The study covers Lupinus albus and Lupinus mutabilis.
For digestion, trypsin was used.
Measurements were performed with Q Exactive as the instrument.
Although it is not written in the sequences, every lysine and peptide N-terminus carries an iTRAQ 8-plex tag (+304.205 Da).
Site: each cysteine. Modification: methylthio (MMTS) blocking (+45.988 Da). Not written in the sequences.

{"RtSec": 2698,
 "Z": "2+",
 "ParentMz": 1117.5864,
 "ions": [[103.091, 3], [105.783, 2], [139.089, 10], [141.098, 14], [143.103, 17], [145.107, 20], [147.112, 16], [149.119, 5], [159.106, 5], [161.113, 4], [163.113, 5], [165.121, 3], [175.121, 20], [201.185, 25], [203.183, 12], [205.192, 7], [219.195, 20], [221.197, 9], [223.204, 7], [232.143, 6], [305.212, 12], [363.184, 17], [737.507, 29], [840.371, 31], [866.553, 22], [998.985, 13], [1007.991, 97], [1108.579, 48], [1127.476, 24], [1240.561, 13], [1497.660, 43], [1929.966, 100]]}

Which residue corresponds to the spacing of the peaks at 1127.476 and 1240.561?
Between the peaks lies a gap of 113.085, matching leucine or isoleucine (L/I), for which the residue mass is 113.084.

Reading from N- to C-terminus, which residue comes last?
Arginine [R].

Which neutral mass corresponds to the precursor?
The calculation (m/z − 1.00728) × 2 returns 2233.158 Da.

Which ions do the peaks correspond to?
175.12 y1; 232.14 y2; 363.18 y3; 840.37 y7; 1127.48 y10; 1240.56 y11; 1497.66 y13; 737.51 b1; 866.55 b2; 1108.58 parent-H2O++; 305.21 whole tag

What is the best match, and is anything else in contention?
* KEQLGTEGYQEMGR | 99%

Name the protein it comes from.
Protein SLE3 (Lalb_Chr07g0192351, A0A6A4QAS6, Lupinus albus), residues 49 to 62.

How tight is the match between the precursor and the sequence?
Theoretical m/z 1117.5884; mass error -1.8 ppm.